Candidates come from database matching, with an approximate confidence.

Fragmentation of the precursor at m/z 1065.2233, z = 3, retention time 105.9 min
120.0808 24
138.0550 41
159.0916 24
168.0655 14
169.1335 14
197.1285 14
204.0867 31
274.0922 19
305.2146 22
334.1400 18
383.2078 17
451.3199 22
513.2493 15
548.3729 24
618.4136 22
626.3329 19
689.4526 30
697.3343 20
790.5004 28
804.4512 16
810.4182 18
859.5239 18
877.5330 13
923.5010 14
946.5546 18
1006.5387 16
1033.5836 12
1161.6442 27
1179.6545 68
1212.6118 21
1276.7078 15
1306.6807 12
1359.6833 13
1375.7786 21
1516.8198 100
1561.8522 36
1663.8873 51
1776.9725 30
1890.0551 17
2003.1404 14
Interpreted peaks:
b3 +(+304.21)-SIL: 618.41
b4 +A: 689.45
b5 +T: 790.50
b6 +S: 877.53
b9 +SSQ: 1179.65
b10 +P: 1276.71
b11 +V: 1375.78
b12 +W: 1561.85
b6-H2O: 859.52
b7-H2O: 946.55
b8-H2O: 1033.58
b9-H2O: 1161.64
internal-PVW: 383.21
imm(W): 159.09
tag ion: 305.21
ID: (+304.21)-SILATSSSQPVWLTAMNC(+57.02)PTSGVVGLVN (0.90)
Elemental formula: C133[13C]7H230N34[15N]2O44S2; Share of listed intensity explained: 38%; Protein match: Fatty acid synthase (Fasn, P12785); Organism: Rattus norvegicus; Stretches of unproven order: S1-L3, S7-Q9, L13-N28

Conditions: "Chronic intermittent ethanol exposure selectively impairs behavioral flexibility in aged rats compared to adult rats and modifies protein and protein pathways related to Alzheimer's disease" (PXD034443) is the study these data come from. Sample source (organism): Rattus norvegicus. Conditions of this sample: material: hippocampus; time: young adult (8 weeks old at start); tmt mix: ethanol gavage and water gavage rats; fraction: 16. Digest: trypsin. The data come from Q Exactive HF.